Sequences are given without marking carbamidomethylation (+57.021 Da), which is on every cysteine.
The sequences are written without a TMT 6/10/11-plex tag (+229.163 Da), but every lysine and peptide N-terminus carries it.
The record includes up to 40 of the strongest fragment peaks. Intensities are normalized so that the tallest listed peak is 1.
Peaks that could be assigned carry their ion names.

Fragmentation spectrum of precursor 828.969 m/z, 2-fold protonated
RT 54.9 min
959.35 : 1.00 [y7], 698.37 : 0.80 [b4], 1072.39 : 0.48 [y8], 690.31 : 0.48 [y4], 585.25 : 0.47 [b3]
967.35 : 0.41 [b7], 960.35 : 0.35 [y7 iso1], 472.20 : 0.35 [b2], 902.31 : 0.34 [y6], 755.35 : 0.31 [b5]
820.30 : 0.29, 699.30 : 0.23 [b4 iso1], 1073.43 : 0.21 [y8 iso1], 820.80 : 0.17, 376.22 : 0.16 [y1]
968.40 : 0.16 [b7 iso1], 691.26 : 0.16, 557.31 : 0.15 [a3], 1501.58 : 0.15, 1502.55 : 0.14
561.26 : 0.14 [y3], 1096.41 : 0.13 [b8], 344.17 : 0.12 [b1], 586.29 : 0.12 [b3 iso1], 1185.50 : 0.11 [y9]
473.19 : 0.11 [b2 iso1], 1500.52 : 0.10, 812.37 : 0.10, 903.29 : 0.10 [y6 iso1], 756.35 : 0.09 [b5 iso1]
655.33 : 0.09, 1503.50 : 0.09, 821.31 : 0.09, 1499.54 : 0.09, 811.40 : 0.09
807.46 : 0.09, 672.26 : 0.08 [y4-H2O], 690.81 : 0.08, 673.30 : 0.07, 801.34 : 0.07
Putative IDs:
- NQLLGPDENAK (very strong, 99%)
Mods: only the fixed ones
Calculated mass: 1655.9248 Da
Intensity explained: 79%
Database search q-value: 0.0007

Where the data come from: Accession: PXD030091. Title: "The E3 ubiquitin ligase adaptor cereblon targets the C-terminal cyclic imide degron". The study covers Homo sapiens and Bos taurus. Recorded for this sample: strain: MM.1S; material: cultured cells; extract: tryptic peptides, high-pH reversed-phase fraction; fraction: 8. For digestion, trypsin was used. The mass spectrometer used was Orbitrap Fusion Lumos, with CID as the fragmentation method. MS2 resolution: low (0.5 m/z tolerance).